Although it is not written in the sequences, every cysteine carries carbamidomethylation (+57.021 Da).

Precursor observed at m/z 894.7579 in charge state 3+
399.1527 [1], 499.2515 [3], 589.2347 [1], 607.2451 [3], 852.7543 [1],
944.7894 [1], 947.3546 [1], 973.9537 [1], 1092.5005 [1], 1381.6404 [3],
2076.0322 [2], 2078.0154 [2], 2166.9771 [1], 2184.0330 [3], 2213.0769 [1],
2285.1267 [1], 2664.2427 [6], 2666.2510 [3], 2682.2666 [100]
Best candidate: EGPDAHPILAADGHPELGPDGHPGPGTA, toss-up
Precursor neutral mass: 2681.252 Da
Peak identities:
499.2515	y6
2076.0322	y22
2213.0769	y23
399.1527	b4
607.2451	b6
1381.6404	b14
2184.0330	b22
1092.5005	b22(2+)
589.2347	b6-H2O
2682.2666	precursor

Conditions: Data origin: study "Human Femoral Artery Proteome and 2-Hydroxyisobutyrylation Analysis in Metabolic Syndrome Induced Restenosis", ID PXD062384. Taxon: Homo sapiens. The proteins were cleaved with trypsin. Analysis was carried out on timsTOF Pro. Where isotope peaks gave a fragment's charge, it was converted to its singly charged m/z.